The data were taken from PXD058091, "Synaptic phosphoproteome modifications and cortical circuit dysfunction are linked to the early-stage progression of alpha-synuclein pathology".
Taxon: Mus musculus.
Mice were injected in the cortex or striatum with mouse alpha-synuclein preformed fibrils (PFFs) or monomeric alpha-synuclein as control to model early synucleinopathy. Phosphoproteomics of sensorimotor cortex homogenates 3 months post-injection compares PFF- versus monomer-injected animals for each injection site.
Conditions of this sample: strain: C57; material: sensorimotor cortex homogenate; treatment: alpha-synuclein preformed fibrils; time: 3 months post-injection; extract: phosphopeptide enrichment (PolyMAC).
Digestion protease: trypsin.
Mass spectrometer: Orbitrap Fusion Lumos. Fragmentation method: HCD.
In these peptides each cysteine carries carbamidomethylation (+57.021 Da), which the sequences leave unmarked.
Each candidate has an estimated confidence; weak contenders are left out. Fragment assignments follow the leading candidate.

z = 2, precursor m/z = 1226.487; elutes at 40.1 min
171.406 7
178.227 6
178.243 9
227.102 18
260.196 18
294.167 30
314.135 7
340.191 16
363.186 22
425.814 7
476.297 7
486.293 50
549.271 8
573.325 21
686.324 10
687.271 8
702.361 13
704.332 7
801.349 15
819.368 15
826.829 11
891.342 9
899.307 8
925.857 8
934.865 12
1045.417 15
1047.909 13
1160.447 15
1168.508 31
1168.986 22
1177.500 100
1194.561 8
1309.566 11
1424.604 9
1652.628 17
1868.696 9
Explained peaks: 260.20 -> y2 +LK | 486.29 -> y4 +PE | 573.33 -> y5 +S | 702.36 -> y6 +E | 1194.56 -> y10 | 1309.57 -> y11 +D | 1424.60 -> y12 +D | 294.17 -> b2 +RH | 363.19 -> b3-H3PO4 | 549.27 -> b4-H3PO4 | 686.32 -> b5-H3PO4 | 801.35 -> b6-H3PO4 | 1045.42 -> b8-H3PO4 | 1160.45 -> b9-H3PO4 | 1652.63 -> b13-H3PO4 | 826.83 -> b13-H3PO4²⁺ | 891.34 -> b14-H3PO4²⁺ | 1868.70 -> b15-H3PO4 | 934.87 -> b15-H3PO4²⁺ | 1047.91 -> b17-H3PO4²⁺ | 1177.50 -> precursor-H3PO4²⁺ | 227.10 -> int. PE | 314.14 -> int. ESP
Candidate peptides: {"RHS(+79.97)WHDEDDETFDESPELK": "99%"}
Monoisotopic mass: 2450.9652 Da | Explained intensity: 74% | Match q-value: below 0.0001 | Protein: Protein piccolo (Pclo, Q9QYX7) | Organism: Mus musculus